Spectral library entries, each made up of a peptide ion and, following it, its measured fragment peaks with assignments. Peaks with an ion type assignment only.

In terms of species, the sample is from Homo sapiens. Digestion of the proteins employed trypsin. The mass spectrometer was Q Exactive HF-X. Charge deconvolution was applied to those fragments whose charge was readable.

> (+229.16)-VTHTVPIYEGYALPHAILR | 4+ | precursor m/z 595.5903
102.055	4	immonium E
110.072	57	immonium H
136.076	57	immonium Y
175.120	21	y1+
183.150	65	int. PI-CO
207.125	4	int. PH-CO
209.104	4	int. HA
211.145	28	int. PI
221.093	5	int. GY
230.171	30	whole tag
235.120	20	int. PH
265.119	10	int. YE-CO
288.204	5	y2+
292.130	9	int. GYA
293.114	11	int. YE
301.245	6	a1+
306.157	9	int. PHA
329.240	17	b1+
332.125	5	int. YEG-H2O
350.136	18	int. YEG
374.209	8	int. PIY
401.289	7	y3+
412.278	6	b2-H2O+
419.241	9	int. ALPH
421.173	4	int. EGYA
430.288	31	b2+
472.326	18	y4+
503.251	4	int. PIYE
532.326	4	int. PHAIL
539.352	46	a3+
549.336	6	b3-H2O+
560.274	5	int. PIYEG
567.347	69	b3+
609.385	27	y5+
640.400	14	a4+
650.384	100	b4-H2O+
668.395	58	b4+
689.411	7	y6-NH3+
706.438	85	y6+
739.470	9	a5+
749.454	18	b5-H2O+
767.464	21	b5+
819.523	13	y7+
890.560	17	y8+
977.600	7	b7+
1053.624	5	y9+
1110.646	21	y10+
1239.688	10	y11+
1402.751	15	y12+
Estimated confidence: confident, 99%

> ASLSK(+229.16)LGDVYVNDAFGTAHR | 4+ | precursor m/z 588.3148
110.071	28	immonium H
120.081	50	immonium F
136.076	78	immonium Y
158.093	6	y1-NH3+
159.077	19	b2+
173.129	22	int. SL-CO
175.119	43	y1+
201.124	10	int. SL
230.078	11	int. ND
230.171	100	whole tag
235.145	30	int. VY-CO
254.151	13	b3-H2O+
263.140	17	int. VY
272.125	21	int. GDV
286.142	22	int. LGD
295.152	11	y2-NH3+
301.115	7	int. NDA
312.179	12	y2+
329.146	8	int. VND
383.216	12	y3+
427.288	40	int. SK(+229.16)-H2O
435.188	5	int. GDVY
445.299	25	int. SK(+229.16)
484.264	10	y4+
524.257	6	y5-NH3+
540.372	16	int. LSK(+229.16)-H2O
541.286	61	y5+
558.383	19	int. LSK(+229.16)
643.403	16	int. K(+229.16)LGD
688.354	47	y6+
698.441	5	b5-H2O+
716.453	11	b5+
759.392	34	y7+
874.419	17	y8+
971.440	7	y9-NH3+
988.463	44	y9+
1001.588	12	b8+
1087.531	20	y10+
1250.594	9	y11+
Estimated confidence: confident, 99%